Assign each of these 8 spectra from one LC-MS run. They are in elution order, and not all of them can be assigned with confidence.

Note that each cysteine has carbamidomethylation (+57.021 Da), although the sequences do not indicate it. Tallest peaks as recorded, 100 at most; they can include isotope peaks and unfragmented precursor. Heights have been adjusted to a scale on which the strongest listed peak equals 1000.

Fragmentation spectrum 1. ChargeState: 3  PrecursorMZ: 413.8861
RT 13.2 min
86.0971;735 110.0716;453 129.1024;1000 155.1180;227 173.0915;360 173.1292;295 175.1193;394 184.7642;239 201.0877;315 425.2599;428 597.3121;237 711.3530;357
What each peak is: 175.12 [y1 +R] | 425.26 [y3 +HI] | 597.31 [y5 +GD] | 711.35 [y6 +N] | 173.09 [internal AE-CO] | 201.09 [internal AE] | 86.10 [immonium L/I] | 110.07 [immonium H]
Rank 1: KAESINGDHIR
P(correct): 90%
Mods: none | Chemical formula: C51H86N18O18 | Intensity explained: 65% | Protein: Glutamate--tRNA ligase (gltX, A0A4Y4B246) | Observed mass: 1238.636 Da

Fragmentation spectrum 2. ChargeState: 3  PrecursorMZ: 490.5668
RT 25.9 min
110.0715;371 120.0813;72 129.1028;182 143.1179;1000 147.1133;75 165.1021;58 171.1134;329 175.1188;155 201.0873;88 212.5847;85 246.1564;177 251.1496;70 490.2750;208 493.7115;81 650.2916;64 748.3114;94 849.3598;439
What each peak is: 175.12 [y1 +R] | 246.16 [y2 +A] | 748.31 [y6] | 849.36 [y7 +T] | 493.71 [y8++ +H] | 650.29 [y11++ +AEL] | 171.11 [b2 +AV] | 143.12 [a2] | 201.09 [internal AE] | 251.15 [internal LH] | 110.07 [immonium H]
Rank 1: AVAELHTDEEEAR
P(correct): 99%
Mods: none | Chemical formula: C60H96N18O25 | Intensity explained: 81% | Observed mass: 1468.679 Da

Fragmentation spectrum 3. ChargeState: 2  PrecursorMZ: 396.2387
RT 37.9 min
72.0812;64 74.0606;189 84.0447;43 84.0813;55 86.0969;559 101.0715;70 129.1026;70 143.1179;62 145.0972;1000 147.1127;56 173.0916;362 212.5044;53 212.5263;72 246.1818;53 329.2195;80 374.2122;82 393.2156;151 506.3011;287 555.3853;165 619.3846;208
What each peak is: 147.11 [y1 +K] | 246.18 [y2 +V] | 393.22 [y3 +M(+15.99)] | 506.30 [y4 +I] | 619.38 [y5 +I] | 173.09 [b2 +TA] | 129.10 [y1-H2O] | 329.22 [y3-CH4SO] | 555.39 [y5-CH4SO] | 74.06 [a1] | 145.10 [a2] | 374.21 [internal IIM(+15.99)] | 72.08 [immonium V] | 84.08 [immonium K-NH3] | 86.10 [immonium L/I]
Rank 1: TAIIM(+15.99)VK
P(correct): 99%
Mods: oxidation on M5 | Chemical formula: C35H66N8O10S | Intensity explained: 92% | Observed mass: 790.463 Da

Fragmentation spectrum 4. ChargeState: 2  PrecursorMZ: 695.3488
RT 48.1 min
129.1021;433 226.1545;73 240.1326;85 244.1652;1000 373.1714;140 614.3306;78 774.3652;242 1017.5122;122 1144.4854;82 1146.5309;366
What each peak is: 244.17 [y2 +PK] | 1017.51 [y9] | 373.17 [b3 +KED] | 1146.53 [b10] | 129.10 [y1-H2O] | 226.15 [y2-H2O] | 240.13 [b2-H2O]
Rank 1: KEDPALETFDPK
P(correct): 60%
Observed mass: 1388.683 Da

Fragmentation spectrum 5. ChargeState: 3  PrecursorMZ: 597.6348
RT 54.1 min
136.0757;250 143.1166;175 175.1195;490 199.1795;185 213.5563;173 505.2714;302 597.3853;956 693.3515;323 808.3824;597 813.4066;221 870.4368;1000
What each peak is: 175.12 [y1 +R] | 505.27 [y5] | 693.35 [y7 +ST] | 808.38 [y8 +D] | 813.41 [b7] | 870.44 [b8 +G]
Rank 1: EVRADLEGLDSTTASAR
P(correct): 90%
Mods: none | Chemical formula: C72H123N23O30 | Intensity explained: 63% | Protein: Isoleucine--tRNA ligase (ileS, A0A4Y4B5N8) | Observed mass: 1789.883 Da

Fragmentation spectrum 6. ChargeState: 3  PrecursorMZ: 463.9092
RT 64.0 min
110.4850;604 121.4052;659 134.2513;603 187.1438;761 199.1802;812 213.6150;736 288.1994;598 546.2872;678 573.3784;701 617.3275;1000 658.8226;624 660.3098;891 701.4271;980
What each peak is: 288.20 [y2 +LR] | 546.29 [y4 +EE] | 617.33 [y5 +A] | 660.31 [b5] | 187.14 [a2]
Rank 1: TLRECLAEELR
P(correct): 90%
Mods: only the fixed ones | Chemical formula: C57H100N18O20S | Intensity explained: 41% | Observed mass: 1388.706 Da

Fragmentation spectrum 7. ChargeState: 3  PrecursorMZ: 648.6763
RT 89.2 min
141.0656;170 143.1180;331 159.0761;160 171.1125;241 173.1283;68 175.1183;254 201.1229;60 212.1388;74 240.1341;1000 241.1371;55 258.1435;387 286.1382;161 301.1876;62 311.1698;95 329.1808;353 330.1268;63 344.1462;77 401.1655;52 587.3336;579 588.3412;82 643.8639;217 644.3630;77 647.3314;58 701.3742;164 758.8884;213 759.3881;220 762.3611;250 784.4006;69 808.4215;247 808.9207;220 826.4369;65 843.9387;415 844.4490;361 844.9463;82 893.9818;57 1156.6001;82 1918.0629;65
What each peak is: 175.12 [y1 +R] | 587.33 [y5] | 643.86 [y12++] | 701.37 [y13++ +D] | 758.89 [y14++ +D] | 808.42 [y15++ +V] | 843.94 [y16++ +A] | 159.08 [b2 +GT] | 258.14 [b3 +V] | 329.18 [b4 +A] | 784.40 [y7-NH3] | 1156.60 [y11-NH3] | 141.07 [b2-H2O] | 240.13 [b3-H2O] | 311.17 [b4-H2O] | 301.19 [a4] | 143.12 [internal VA-CO] | 171.11 [internal VA] | 173.13 [internal TV-CO] | 201.12 [internal TV] | 286.14 [internal AVD] | 330.13 [internal VDD] | 344.15 [internal DDI] | 401.17 [internal AVDD] | 241.14 [b3-H2O isotope] | 588.34 [y5 isotope] | 644.36 [y12++ isotope] | 759.39 [y14++ isotope] | 808.92 [y15++ isotope]
Rank 1: GTVAVDDIATTVVDAANRR
P(correct): 90%
Mods: none | Chemical formula: C80H138N26O30 | Intensity explained: 86% | Protein: Alanine--tRNA ligase (alaS, A0AAJ5VE48) | Observed mass: 1943.007 Da

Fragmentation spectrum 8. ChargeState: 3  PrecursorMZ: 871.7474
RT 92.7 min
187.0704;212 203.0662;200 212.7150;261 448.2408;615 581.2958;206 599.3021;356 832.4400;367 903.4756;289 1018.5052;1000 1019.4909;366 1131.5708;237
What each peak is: 448.24 [y4] | 832.44 [y8] | 903.48 [y9 +A] | 1018.51 [y10 +D] | 203.07 [b2 +SD] | 599.30 [b6] | 581.30 [b6-H2O] | 187.07 [internal EG]
Rank 1: SDSPLVGTGM(+15.99)EGYTAIDAGDVITAEK
P(correct): 90%
Mods: oxidation on M10 | Chemical formula: C110H177N27O44S | Intensity explained: 79% | Observed mass: 2612.220 Da

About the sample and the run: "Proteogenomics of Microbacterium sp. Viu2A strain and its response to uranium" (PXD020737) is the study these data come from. Organism: Microbacterium sp. Proteins separated briefly by SDS-PAGE, excised as polyacrylamide bands, trypsin-digested; peptides analysed by nanoLC-MS/MS on a Q Exactive HF with a 180-min gradient. Experimental condition: strain: Viu2A. Protease: trypsin. Instrument: Q Exactive HF.